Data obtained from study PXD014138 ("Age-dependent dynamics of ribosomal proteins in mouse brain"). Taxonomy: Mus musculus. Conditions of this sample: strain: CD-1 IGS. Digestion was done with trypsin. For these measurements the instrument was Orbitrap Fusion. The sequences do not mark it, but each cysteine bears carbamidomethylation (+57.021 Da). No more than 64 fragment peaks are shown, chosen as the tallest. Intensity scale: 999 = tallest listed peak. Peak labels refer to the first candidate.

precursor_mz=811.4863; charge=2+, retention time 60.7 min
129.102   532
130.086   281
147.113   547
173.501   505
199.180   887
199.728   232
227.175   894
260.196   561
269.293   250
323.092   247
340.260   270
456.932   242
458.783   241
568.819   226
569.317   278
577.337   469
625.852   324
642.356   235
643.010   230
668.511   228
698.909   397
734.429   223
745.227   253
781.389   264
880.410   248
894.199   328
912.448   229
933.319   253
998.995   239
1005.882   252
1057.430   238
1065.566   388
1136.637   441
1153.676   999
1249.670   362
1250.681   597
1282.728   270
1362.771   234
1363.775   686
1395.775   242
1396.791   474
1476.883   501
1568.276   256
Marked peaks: 147.113 (y1), 260.196 (y2), 1153.676 (y10), 577.337 (y10(2+)), 227.175 (b2), 340.260 (b3), 1065.566 (b9), 1362.771 (b12), 129.102 (y1-H2O), 130.086 (y1-NH3), 1136.637 (y10-NH3), 568.819 (y10-NH3(2+)), 199.180 (a2), 569.317 (y10-NH3(2+) iso1)
Possible sequences:
1. LILEPNNRDIALLK [99%]
Modifications: none
Monoisotopic mass: 1620.9563 Da
Precursor error: +1.1 ppm
Intensity explained: 44%
Bonds covered: 6 of 13
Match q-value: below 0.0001
Source protein: Plasminogen (Plg, P20918)
Residues: 659-672
Neutral mass: 1620.958 Da
Residues the ladder does not order: P5-D9, I10-L12